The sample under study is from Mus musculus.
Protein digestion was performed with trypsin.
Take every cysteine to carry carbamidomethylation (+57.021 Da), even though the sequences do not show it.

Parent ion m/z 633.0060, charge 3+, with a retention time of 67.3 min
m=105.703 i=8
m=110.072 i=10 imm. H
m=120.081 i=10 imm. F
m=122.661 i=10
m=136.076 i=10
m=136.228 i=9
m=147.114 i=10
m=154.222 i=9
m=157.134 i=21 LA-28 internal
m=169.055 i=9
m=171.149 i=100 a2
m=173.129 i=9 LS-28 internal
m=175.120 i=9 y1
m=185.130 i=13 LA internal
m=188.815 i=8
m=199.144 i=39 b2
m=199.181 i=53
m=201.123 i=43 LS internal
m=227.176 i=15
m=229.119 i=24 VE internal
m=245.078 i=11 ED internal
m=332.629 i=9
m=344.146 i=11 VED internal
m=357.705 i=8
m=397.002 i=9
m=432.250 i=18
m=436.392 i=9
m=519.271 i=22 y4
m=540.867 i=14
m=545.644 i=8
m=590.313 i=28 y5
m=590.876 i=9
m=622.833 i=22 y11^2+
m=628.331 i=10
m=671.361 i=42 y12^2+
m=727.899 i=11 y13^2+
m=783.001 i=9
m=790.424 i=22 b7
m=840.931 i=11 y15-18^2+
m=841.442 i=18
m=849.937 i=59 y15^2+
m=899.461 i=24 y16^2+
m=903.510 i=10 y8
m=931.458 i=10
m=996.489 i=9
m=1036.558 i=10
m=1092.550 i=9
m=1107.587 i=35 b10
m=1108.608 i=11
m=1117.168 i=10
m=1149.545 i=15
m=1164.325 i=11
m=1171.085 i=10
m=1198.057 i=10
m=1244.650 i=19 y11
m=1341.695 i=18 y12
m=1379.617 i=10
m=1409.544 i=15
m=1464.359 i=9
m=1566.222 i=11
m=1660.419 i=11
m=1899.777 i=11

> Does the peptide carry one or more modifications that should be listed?
No, none.

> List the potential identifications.
VVEDLPHGFLSLAALCR (99%)

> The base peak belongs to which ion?
The peak at m/z 171.149 belongs to a2, i.e. the first 2 residues (VV), charge 1+, minus CO.